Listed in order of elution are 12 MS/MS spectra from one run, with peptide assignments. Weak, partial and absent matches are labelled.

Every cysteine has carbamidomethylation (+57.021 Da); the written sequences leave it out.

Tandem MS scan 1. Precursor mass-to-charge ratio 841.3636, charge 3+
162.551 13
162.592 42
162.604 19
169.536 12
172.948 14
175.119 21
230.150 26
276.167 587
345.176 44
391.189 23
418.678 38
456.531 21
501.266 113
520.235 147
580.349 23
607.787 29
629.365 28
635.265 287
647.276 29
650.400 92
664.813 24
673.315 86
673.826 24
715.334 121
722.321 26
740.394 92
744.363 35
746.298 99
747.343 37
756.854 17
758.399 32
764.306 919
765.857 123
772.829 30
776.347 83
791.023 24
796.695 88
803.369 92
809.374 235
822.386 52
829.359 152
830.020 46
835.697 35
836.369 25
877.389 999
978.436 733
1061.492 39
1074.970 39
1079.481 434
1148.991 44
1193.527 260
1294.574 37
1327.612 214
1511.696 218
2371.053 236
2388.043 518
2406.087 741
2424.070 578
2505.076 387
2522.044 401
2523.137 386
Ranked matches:
  KTDGVKESSES[Phospho]TNTTIEDEDTR 40%
  KTDGVKES[Phospho]SESTNTTIEDEDTR 30%
  KTDGVKESS[Phospho]ESTNTTIEDEDTR 25%
Same sequence; the site is what is uncertain.
Peak assignments, taking the likeliest candidate: 175.119 = y1, 230.150 = b2, 276.167 = y2, 345.176 = b3, 391.189 = y3, 501.266 = b5, 520.235 = y4, 629.365 = b6, 635.265 = y5, 673.315 = b13-98^2+, 740.394 = b7-18, 746.298 = y6-18, 758.399 = b7, 764.306 = y6, 772.829 = b14^2+, 835.697 = prec-17^3+, 877.389 = y7, 978.436 = y8, 1074.970 = b20-98^2+, 1079.481 = y9, 1193.527 = y10, 1294.574 = y11

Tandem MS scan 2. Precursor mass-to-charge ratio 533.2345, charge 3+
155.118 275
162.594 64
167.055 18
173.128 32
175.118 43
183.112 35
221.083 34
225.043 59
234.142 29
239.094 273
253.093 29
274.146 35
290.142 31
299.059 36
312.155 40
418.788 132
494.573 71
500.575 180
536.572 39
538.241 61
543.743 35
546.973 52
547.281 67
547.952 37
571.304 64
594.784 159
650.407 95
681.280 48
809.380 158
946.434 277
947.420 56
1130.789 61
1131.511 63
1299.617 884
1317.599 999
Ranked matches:
  S[Phospho]IELEHFDERDK 99%
Calculated monoisotopic mass: 1596.6821 Da | Mass error: -0.3 ppm
Peak assignments: 183.112 = b2-98, 253.093 = a2, 274.146 = y4^2+, 312.155 = b3-98, 500.575 = prec-98^3+, 538.241 = y8^2+, 547.281 = y4, 594.784 = y9^2+, 809.380 = y6, 946.434 = y7, 1317.599 = y10

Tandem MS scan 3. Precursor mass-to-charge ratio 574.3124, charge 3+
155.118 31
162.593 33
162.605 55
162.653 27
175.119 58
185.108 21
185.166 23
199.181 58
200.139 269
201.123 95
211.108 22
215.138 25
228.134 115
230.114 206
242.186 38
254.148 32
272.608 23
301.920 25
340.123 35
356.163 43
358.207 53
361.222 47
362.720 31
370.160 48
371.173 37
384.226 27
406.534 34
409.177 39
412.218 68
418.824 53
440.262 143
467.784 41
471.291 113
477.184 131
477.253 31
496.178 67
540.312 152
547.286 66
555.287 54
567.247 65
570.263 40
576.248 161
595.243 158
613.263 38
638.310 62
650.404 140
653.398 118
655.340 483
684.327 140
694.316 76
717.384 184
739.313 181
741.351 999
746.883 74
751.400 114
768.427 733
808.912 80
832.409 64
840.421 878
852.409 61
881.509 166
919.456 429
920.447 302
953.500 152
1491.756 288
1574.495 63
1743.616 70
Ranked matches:
  DIKPSNLLVGEDGHVK 90%
Calculated monoisotopic mass: 1719.9155 Da | Mass error: -0.1 ppm
Peak assignments: 200.139 = internal-NL-28, 201.123 = a2, 211.108 = b2-18, 228.134 = internal-NL, 242.186 = internal-IK, 371.173 = y7^2+, 412.218 = internal-PSNL, 440.262 = y4, 477.253 = y9^2+, 555.287 = y5, 638.310 = b6-17, 655.340 = b6, 684.327 = y6, 741.351 = y7, 751.400 = b7-17, 768.427 = b7, 840.421 = y8, 881.509 = b8, 953.500 = y9

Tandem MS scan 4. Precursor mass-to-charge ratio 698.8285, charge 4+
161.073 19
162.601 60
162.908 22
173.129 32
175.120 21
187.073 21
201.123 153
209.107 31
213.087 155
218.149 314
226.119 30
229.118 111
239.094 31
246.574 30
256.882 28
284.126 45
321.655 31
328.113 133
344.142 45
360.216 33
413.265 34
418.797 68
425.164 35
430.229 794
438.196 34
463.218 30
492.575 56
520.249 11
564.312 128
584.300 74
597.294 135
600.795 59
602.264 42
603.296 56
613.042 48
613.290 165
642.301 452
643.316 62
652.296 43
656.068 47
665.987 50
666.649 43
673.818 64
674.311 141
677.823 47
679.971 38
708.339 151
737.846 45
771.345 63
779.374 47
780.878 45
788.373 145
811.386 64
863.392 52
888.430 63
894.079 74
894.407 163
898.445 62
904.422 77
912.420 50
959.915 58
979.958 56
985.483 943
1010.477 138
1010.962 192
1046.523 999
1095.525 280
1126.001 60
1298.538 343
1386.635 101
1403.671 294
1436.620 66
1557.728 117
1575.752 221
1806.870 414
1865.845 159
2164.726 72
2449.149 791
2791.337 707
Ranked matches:
  IDDPDDKKPEDWDKPENIPDPDAK 90%
Calculated monoisotopic mass: 2791.2824 Da | Mass error: +0.9 ppm
Peak assignments: 201.123 = a2, 218.149 = y2, 229.118 = b2, 284.126 = internal-PDA, 321.655 = y6^2+, 328.113 = internal-DDP, 344.142 = b3, 425.164 = internal-PDPD, 430.229 = y4, 584.300 = internal-PDDKK, 613.042 = y21^4+, 642.301 = y6, 679.971 = b17^3+, 811.386 = y14-18^2+, 1095.525 = y10, 1436.620 = b12-18, 1865.845 = y16, 2449.149 = y21

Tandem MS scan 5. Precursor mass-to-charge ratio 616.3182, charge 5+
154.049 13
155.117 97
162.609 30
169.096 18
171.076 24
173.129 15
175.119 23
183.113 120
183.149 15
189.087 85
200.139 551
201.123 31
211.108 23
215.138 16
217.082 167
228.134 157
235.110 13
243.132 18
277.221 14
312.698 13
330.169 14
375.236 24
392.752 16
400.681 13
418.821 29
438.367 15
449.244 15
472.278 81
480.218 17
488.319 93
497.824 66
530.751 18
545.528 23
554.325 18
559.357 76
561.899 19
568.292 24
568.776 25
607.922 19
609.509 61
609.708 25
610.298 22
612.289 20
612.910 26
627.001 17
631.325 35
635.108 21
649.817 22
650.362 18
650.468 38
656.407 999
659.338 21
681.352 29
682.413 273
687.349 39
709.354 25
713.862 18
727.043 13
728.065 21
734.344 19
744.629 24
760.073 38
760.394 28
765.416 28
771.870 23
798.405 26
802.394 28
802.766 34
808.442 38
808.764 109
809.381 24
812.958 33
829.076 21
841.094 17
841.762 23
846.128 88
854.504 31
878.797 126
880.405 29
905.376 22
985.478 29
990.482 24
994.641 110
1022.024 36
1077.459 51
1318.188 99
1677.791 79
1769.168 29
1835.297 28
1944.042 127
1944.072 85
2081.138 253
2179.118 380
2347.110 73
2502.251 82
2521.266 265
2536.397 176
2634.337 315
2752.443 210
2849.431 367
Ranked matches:
  NLSEIENVHGYVSHSHIS[Phospho]PLKPALVTR 70%
  NLSEIENVHGYVS[Phospho]HSHISPLKPALVTR 15%
  NLSEIENVHGYVSHS[Phospho]HISPLKPALVTR 15%
Same sequence; the site is what is uncertain.
Peak assignments, taking the likeliest candidate: 169.096 = internal-PA, 173.129 = internal-LS-28, 175.119 = y1, 183.113 = internal-LS-18, 189.087 = internal-SE-28, 200.139 = a2, 201.123 = internal-LS, 211.108 = b2-17, 215.138 = internal-EI-28, 217.082 = internal-SE, 228.134 = b2, 243.132 = internal-EI, 375.236 = y3, 392.752 = y7^2+, 480.218 = internal-ENVH, 488.319 = y4, 497.824 = y9^2+, 559.357 = y5, 612.910 = prec-17^5+, 656.407 = y6, 681.352 = y18^3+, 727.043 = y19^3+, 760.073 = y20^3+, 841.094 = y22^3+, 878.797 = y23^3+, 994.641 = y9, 1944.072 = y18-98, 2081.138 = y19-98, 2179.118 = y19, 2521.266 = y22, 2536.397 = y23-98, 2634.337 = y23, 2752.443 = y25-98

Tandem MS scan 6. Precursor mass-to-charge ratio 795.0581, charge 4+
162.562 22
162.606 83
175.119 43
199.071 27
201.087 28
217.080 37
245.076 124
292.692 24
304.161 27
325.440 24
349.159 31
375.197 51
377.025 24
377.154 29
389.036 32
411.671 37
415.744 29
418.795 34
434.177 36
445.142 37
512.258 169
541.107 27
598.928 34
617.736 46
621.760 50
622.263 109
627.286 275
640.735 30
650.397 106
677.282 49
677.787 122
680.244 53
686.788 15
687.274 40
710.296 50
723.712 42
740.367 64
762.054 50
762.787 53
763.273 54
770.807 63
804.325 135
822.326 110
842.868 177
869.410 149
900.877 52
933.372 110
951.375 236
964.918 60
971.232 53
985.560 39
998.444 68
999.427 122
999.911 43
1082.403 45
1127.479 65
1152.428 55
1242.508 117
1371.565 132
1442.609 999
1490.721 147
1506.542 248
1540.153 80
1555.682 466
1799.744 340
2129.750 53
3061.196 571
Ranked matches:
  EAGHGPGTDEMS[Phospho]EDELAEDEEEIDHAER 99%
Calculated monoisotopic mass: 3176.2038 Da | Mass error: -0.1 ppm
Peak assignments: 175.119 = y1, 199.071 = internal-TD-18, 201.087 = b2, 217.080 = internal-TD, 245.076 = internal-DE, 304.161 = y2, 349.159 = internal-GHGP, 375.197 = y3, 377.154 = b4-18, 411.671 = b9^2+, 434.177 = b5-18, 512.258 = y4, 621.760 = y10^2+, 627.286 = y5, 640.735 = b13-98^2+, 677.282 = y11-18^2+, 740.367 = y6, 762.787 = b15-98^2+, 804.325 = b9-18, 822.326 = b9, 842.868 = y14^2+, 869.410 = y7, 933.372 = b10-18, 951.375 = b10, 964.918 = y16^2+, 998.444 = y8, 999.427 = y17-98^2+, 1082.403 = b11, 1127.479 = y9, 1242.508 = y10, 1371.565 = y11, 1442.609 = y12, 1555.682 = y13, 1799.744 = y15

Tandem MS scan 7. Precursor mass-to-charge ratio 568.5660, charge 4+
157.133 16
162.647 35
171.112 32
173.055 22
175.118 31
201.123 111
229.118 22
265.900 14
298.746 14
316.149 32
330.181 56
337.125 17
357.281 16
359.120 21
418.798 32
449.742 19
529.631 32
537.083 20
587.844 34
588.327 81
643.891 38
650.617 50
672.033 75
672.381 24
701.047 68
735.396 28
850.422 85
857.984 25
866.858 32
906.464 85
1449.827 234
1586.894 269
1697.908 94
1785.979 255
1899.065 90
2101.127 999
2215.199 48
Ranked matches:
  GISDLAQHYLMKANITAIRR 90%
Calculated monoisotopic mass: 2270.2318 Da | Mass error: +1.4 ppm
Peak assignments: 171.112 = b2, 175.118 = y1, 201.123 = internal-IS, 229.118 = internal-DL, 316.149 = internal-ISD, 529.631 = y13^3+, 643.891 = y11^2+, 672.033 = y17^3+, 701.047 = y18^3+, 857.984 = y14^2+, 1449.827 = y12, 1586.894 = y13, 1697.908 = y14-17, 1785.979 = y15, 1899.065 = y16, 2101.127 = y18

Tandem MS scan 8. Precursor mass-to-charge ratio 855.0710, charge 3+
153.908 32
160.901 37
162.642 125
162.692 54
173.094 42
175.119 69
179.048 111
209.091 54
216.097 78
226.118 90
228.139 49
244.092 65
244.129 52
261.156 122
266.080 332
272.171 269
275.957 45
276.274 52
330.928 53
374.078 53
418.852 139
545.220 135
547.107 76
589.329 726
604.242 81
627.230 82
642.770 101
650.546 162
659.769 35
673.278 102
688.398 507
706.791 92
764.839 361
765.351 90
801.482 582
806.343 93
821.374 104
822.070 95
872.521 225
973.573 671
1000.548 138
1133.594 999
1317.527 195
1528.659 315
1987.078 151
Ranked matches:
  DKEGDGAGSQEDQLCTALVSQLNK 90%
Calculated monoisotopic mass: 2562.1868 Da | Mass error: +1.7 ppm
Peak assignments: 173.094 = internal-TA, 216.097 = internal-SQ, 226.118 = b2-18, 244.092 = internal-DQ, 244.129 = b2, 261.156 = y2, 545.220 = b5, 589.329 = y5, 673.278 = b7, 688.398 = y6, 801.482 = y7, 872.521 = y8, 973.573 = y9, 1133.594 = y10, 1317.527 = b13

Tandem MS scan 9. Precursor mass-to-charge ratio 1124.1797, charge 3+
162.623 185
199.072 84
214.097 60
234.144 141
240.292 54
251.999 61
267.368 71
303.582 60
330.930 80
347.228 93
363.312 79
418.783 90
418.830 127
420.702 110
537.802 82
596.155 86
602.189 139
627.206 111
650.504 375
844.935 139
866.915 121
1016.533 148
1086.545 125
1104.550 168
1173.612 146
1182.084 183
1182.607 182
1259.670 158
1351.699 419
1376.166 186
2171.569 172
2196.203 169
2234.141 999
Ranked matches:
  ESENCDCLQGFQLTHSLGGGTGSGM[Oxidation]GTLLISK 60%
Peak assignments: 199.072 = b2-18, 234.144 = y2, 347.228 = y3, 602.189 = b5-18, 844.935 = y18^2+, 1182.084 = y24^2+, 1351.699 = y15, 1376.166 = y27^2+

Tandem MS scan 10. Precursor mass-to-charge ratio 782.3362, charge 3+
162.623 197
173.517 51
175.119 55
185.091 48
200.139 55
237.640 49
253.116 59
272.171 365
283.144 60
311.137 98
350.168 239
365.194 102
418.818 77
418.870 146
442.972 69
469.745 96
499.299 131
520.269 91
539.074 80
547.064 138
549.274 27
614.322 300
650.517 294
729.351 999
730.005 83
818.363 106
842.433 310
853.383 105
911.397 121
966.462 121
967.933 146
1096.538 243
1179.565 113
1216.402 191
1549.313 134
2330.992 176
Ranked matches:
  NLHQS[Phospho]GFSLSGS[Phospho]QIDDNIPR 45%
  NLHQSGFS[Phospho]LSGS[Phospho]QIDDNIPR 35%
  NLHQSGFSLS[Phospho]GS[Phospho]QIDDNIPR 10%
  NLHQS[Phospho]GFSLS[Phospho]GSQIDDNIPR 5%
Same sequence; the site is what is uncertain.
Peak assignments, taking the likeliest candidate: 175.119 = y1, 200.139 = a2, 272.171 = y2, 365.194 = b3, 499.299 = y4, 520.269 = y9-98^2+, 614.322 = y5, 729.351 = y6, 842.433 = y7, 853.383 = b8-98, 1096.538 = y10-98

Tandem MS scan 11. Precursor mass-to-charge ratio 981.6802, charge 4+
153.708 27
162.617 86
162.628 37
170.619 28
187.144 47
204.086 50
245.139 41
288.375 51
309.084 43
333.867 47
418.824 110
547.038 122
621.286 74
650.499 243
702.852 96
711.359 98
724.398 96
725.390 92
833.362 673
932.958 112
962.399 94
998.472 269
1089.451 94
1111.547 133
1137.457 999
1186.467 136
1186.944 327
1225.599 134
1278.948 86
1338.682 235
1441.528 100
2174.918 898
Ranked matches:
  TLTHSAICNLNITLPVYS[Phospho]KESDS[Phospho]EQEPDEETSR 20%
  TLTHSAICNLNITLPVYSKES[Phospho]DS[Phospho]EQEPDEETSR 20%
  TLTHSAICNLNITLPVYS[Phospho]KES[Phospho]DSEQEPDEETSR 20%
  TLTHSAICNLNITLPVY[Phospho]SKESDS[Phospho]EQEPDEETSR 10%
Same sequence; the site is what is uncertain.
Peak assignments, taking the likeliest candidate: 187.144 = a2, 621.286 = y5, 711.359 = b13-18^2+, 724.398 = b7, 833.362 = y7, 962.399 = y8, 998.472 = b9, 1111.547 = b10, 1137.457 = y19-98^2+, 1225.599 = b11, 1338.682 = b12

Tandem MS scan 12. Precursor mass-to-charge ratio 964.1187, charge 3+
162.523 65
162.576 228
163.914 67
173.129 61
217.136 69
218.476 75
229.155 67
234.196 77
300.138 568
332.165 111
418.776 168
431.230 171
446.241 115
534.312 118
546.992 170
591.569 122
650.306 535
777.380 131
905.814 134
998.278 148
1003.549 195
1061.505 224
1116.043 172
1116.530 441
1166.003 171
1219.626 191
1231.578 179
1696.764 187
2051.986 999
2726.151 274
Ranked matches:
  VSMILQS[Phospho]PAFCDELESLIQDQMKK 85%
Calculated monoisotopic mass: 2889.3364 Da | Mass error: -0.7 ppm
Peak assignments: 300.138 = b3-18, 431.230 = b4, 534.312 = y4, 777.380 = y6, 1003.549 = y8, 1219.626 = y10, 2051.986 = y17

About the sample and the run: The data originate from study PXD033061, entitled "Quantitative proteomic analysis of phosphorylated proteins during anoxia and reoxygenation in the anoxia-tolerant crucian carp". Species: Carassius carassius. Sample details: material: brain; extract: phosphopeptides (TiO2 enrichment). Protein digestion was performed with trypsin. Data were collected on Q Exactive.